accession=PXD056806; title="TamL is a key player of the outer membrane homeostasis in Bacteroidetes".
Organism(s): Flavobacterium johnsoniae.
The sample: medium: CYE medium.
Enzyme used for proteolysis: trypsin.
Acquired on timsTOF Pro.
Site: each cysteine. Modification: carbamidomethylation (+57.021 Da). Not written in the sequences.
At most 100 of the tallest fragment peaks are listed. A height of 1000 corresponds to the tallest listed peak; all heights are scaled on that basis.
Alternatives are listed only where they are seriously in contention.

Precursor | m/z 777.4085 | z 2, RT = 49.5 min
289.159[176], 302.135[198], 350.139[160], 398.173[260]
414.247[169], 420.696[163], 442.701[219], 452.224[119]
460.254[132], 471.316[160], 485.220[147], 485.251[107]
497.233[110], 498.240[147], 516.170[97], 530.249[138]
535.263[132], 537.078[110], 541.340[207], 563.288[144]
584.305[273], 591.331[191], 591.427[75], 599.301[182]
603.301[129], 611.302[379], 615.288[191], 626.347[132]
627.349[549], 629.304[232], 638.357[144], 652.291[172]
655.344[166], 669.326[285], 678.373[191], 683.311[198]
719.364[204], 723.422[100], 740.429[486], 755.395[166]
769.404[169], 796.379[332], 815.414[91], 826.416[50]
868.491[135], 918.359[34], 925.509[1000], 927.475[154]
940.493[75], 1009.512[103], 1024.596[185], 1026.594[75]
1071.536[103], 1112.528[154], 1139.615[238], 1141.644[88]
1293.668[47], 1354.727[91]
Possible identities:
  AETIDVGQIPQGTPK (99%)
Molecular formula: C67H112N18O24
Precursor error: -4.7 ppm
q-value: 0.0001
Neutral mass: 1552.802 Da
Residues whose order the peaks leave open: A1-T3, P10-K15
Annotated peaks: 627.349 (y6) | 740.429 (y7) | 868.491 (y8) | 925.509 (y9) | 1024.596 (y10) | 1139.615 (y11) | 302.135 (b3) | 530.249 (b5) | 629.304 (b6) | 927.475 (b9) | 611.302 (b6-H2O) | 796.379 (b8-H2O)